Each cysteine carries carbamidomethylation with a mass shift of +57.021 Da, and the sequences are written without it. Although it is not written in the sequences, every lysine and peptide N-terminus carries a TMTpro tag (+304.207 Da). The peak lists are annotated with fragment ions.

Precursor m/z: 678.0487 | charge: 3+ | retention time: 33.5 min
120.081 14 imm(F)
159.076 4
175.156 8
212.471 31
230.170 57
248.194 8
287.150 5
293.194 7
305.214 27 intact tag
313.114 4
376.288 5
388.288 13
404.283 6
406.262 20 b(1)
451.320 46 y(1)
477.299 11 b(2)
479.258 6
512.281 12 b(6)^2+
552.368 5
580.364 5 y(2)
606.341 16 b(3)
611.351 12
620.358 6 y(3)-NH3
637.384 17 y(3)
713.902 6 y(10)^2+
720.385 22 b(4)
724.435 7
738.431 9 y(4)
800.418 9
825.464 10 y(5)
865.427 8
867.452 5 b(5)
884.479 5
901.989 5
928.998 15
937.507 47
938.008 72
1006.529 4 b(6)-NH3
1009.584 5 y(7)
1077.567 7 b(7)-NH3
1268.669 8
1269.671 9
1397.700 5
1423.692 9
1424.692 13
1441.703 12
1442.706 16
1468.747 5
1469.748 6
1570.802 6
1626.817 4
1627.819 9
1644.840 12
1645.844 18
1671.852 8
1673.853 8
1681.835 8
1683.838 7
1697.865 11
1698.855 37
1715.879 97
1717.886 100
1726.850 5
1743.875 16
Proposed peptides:
#1 TAENFRALSTGEK (confidence 99%)
PTMs: only the fixed ones
Molecular formula: C76[13C]14H148N20[15N]4O28
Calculated mass: 2031.1246 Da
Cleavages seen: 11 of 12
Measured neutral mass: 2031.124 Da
Residues whose order the peaks leave open: A7-L8

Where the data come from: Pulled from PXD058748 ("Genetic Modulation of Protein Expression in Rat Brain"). This sample is of Rattus norvegicus origin. Sample conditions: material: whole brain. Enzyme used for proteolysis: trypsin. Instrument: Orbitrap Fusion; fragmentation: HCD.